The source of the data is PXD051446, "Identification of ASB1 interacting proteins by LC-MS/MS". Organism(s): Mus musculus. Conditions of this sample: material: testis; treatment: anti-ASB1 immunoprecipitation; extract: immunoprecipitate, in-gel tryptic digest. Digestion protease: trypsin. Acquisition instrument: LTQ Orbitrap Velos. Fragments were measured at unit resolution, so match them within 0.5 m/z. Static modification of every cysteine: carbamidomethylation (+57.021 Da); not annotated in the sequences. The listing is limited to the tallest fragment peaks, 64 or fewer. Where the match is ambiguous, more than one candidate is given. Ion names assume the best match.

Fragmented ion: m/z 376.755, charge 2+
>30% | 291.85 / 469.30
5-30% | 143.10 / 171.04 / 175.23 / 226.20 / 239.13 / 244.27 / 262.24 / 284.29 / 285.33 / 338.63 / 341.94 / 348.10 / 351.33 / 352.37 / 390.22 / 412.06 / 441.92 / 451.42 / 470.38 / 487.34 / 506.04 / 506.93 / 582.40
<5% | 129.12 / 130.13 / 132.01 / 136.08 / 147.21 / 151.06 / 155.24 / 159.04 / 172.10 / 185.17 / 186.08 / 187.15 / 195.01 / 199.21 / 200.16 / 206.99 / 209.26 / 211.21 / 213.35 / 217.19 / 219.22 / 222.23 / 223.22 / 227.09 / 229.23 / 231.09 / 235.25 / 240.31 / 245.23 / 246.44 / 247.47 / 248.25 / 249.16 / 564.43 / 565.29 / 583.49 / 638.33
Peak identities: 129.12: y1-H2O+ | 143.10: a2+ | 171.04: b2+ | 226.20: y2-H2O+ | 235.25: y4++ | 244.27: y2+ | 284.29: b3+ | 291.85: y5++ | 469.30: y4+ | 470.38: y4+ isotope | 564.43: y5-H2O+ | 582.40: y5+ | 583.49: y5+ isotope
Interpretation: GLLPKPK, 0.70; alternatively another sequence or form, 0.30
Measured neutral mass: 751.495 Da